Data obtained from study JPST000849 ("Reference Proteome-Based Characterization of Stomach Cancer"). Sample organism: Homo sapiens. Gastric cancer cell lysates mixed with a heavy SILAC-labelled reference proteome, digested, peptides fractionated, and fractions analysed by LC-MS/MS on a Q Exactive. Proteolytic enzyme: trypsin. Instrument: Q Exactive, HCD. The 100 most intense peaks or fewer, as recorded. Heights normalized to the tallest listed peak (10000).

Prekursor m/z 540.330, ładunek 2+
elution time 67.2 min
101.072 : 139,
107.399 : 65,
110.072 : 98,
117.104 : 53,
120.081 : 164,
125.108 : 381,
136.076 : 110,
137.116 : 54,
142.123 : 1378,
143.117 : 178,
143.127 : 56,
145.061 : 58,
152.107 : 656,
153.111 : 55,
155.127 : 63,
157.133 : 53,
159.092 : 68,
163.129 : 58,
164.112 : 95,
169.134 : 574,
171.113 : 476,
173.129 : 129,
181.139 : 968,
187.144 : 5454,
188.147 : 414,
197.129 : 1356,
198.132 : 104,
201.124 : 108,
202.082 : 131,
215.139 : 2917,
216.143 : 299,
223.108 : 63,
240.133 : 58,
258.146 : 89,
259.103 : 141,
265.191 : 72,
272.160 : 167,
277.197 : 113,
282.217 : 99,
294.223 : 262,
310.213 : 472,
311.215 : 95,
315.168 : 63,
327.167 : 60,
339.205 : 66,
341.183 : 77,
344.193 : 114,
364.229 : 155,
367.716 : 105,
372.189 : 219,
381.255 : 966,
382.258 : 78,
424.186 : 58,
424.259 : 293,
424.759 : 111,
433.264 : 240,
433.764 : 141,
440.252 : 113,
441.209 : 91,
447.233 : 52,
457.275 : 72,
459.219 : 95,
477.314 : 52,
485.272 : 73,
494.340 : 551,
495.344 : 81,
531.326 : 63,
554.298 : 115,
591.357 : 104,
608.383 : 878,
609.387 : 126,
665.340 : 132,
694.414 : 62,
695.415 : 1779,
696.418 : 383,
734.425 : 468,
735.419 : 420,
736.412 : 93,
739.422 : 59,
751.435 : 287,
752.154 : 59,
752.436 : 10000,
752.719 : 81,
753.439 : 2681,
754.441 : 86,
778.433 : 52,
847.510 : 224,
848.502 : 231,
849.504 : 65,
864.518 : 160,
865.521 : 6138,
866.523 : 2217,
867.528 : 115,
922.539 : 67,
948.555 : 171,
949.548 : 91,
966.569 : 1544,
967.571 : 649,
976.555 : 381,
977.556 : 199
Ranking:
1) LTIGSNLSIR(+6.02) (confidence 99%)
Mods: a heavy SILAC label on R10
Formula: C40[13C]6H84N14O15
Theoretical neutral mass: 1078.6442 Da
Bond coverage: 9 of 9
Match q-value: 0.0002
Source protein: X-ray repair cross-complementing protein 5 (XRCC5, P13010)
Protein positions: 251-260
Protein's organism: Homo sapiens
Measured neutral mass: 1078.645 Da
Interpreted peaks:
| m/z | ion |
|---|---|
| 143.117 | internal-IG-CO |
| 145.061 | internal-GS |
| 163.129 | y1-H2O |
| 164.112 | y1-NH3 |
| 171.113 | internal-IG |
| 173.129 | internal-LS-CO |
| 181.139 | y1 |
| 187.144 | a2 |
| 188.147 | a2 13C |
| 197.129 | b2-H2O |
| 198.132 | b2-H2O 13C |
| 201.124 | internal-LS |
| 202.082 | internal-SN |
| 215.139 | b2 |
| 216.143 | b2 13C |
| 240.133 | internal-IGS-H2O |
| 258.146 | internal-IGS |
| 259.103 | internal-GSN |
| 272.160 | internal-TIG |
| 277.197 | y2-NH3 |
| 294.223 | y2 |
| 310.213 | b3-H2O |
| 311.215 | b3-H2O 13C |
| 315.168 | internal-SNL |
| 339.205 | y6-H2O 2+ |
| 364.229 | y3-NH3 |
| 367.716 | y7-H2O 2+ |
| 372.189 | internal-IGSN |
| 381.255 | y3 |
| 382.258 | y3 13C |
| 424.259 | y8-H2O 2+ |
| 424.759 | y8-H2O 2+ 13C |
| 433.264 | y8 2+ |
| 433.764 | y8 2+ 13C |
| 477.314 | y4-NH3 |
| 494.340 | y4 |
| 495.344 | y4 13C |
| 531.326 | p-H2O 2+ |
| 591.357 | y5-NH3 |
| 608.383 | y5 |
| 609.387 | y5 13C |
| 695.415 | y6 |
| 696.418 | y6 13C |
| 734.425 | y7-H2O |
| 752.436 | y7 |
| 753.439 | y7 13C |
| 754.441 | y7 13C2 |
| 847.510 | y8-H2O |
| 865.521 | y8 |
| 866.523 | y8 13C |
| 867.528 | y8 13C2 |
| 948.555 | y9-H2O |
| 966.569 | y9 |
| 967.571 | y9 13C |